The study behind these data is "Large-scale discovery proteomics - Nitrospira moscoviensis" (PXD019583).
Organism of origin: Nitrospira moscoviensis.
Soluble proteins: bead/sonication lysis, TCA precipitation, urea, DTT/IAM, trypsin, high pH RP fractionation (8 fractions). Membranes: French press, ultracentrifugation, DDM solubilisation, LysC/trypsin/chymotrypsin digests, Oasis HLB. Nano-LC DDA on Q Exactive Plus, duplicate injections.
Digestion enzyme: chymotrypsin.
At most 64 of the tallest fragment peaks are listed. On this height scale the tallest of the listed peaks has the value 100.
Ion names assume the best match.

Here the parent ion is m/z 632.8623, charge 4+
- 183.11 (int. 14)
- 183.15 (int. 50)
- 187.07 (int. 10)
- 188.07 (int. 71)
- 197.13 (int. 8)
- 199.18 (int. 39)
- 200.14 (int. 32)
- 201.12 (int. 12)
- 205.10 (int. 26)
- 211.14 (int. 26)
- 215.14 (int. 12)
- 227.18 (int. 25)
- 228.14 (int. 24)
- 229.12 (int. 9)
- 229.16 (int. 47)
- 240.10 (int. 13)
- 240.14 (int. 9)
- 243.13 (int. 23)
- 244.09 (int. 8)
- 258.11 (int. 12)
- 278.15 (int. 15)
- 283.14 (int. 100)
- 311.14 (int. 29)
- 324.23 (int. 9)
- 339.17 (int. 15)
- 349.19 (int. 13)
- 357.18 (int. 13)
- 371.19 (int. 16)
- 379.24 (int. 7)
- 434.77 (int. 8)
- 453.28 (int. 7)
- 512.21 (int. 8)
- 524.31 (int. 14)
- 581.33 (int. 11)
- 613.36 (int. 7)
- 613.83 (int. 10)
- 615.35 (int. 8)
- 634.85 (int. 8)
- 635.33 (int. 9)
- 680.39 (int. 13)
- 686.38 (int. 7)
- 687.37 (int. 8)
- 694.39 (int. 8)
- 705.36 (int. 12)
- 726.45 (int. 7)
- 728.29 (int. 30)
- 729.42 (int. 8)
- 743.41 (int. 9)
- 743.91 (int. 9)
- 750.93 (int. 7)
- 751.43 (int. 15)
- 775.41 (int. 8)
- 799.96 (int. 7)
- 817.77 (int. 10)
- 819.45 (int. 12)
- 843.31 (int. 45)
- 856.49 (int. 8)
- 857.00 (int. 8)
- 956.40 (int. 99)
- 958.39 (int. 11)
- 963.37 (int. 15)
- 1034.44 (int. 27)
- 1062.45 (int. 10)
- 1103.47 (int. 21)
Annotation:
m/z 200.14: a2
m/z 228.14: b2
m/z 278.15: y2
m/z 339.17: b3-H2O
m/z 349.19: y3
m/z 357.18: b3
m/z 613.36: b5
m/z 694.39: b12++
m/z 705.36: y6
m/z 726.45: b6
m/z 750.93: b13++
Peptide: INEKKISSMKDLLPILEQVAKM - 90%
Elemental formula: C112H198N28O33S2
Calculated monoisotopic mass: 2527.4118 Da
Error: +3.3 ppm
Matched intensity: 13%
Source protein: Chaperonin GroEL (groEL, A0A0K2G9S5)
Taxon: Nitrospira moscoviensis